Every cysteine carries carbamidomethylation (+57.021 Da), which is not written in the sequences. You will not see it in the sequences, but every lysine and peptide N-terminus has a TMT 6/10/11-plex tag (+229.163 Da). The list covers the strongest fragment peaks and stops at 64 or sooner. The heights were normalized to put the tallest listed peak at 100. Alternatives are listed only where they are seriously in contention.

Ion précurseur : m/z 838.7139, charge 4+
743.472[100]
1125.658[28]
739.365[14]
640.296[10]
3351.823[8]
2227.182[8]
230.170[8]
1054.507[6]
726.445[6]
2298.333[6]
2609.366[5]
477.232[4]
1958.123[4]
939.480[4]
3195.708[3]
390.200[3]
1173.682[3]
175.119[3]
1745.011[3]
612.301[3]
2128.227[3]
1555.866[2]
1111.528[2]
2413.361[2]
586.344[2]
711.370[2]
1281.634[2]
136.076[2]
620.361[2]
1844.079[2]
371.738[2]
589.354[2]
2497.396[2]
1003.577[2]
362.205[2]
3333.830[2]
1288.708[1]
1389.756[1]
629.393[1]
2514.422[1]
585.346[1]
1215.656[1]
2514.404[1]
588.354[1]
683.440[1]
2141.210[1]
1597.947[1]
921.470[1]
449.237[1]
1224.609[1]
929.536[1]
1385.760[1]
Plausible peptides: {"CSYVVTN[Deamidated]GLGINVFKDPVADPNKR": "99%"}
Molecular formula: C141[13C]12H246N35[15N]3O43S
Precursor error: -0.0 ppm
Backbone bonds with an ion: 18 of 23
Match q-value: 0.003
Protein's organism: Homo sapiens
Measured neutral mass: 3350.826 Da
Residues the ladder does not order: K15-D16, P17-V18, A19-D20, P21-K23
Assignments: 136.076 = imm Y, 175.119 = y1, 230.170 = intact tag, 362.205 = a1, 390.200 = b1, 449.237 = a2, 477.232 = b2, 612.301 = a3, 620.361 = internal-FKD, 629.393 = y3-NH3, 640.296 = b3, 711.370 = a4, 726.445 = y4-NH3, 739.365 = b4, 743.472 = y4, 921.470 = b6-H2O, 929.536 = y6, 939.480 = b6, 1054.507 = b7, 1111.528 = b8, 1125.658 = y8, 1224.609 = b9, 1281.634 = b10, 1597.947 = y10, 1745.011 = y11, 1844.079 = y12, 1958.123 = y13, 2128.227 = y15, 2227.182 = b16, 2298.333 = y17, 2413.361 = y18, 2497.396 = y19-NH3, 2514.404 = y19, 2609.366 = b20, 3351.823 = p

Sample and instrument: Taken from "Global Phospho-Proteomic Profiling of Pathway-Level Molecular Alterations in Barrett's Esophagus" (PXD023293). Taxonomy: Homo sapiens. The sample: material: esophageal biopsy; multiplexed: Barrett's esophagus, paired adjacent normal and non-Barrett's control biopsies. The proteins underwent trypsin digestion. MS instrument: Q Exactive HF-X. Where isotope peaks gave a fragment's charge, it was converted to its singly charged m/z.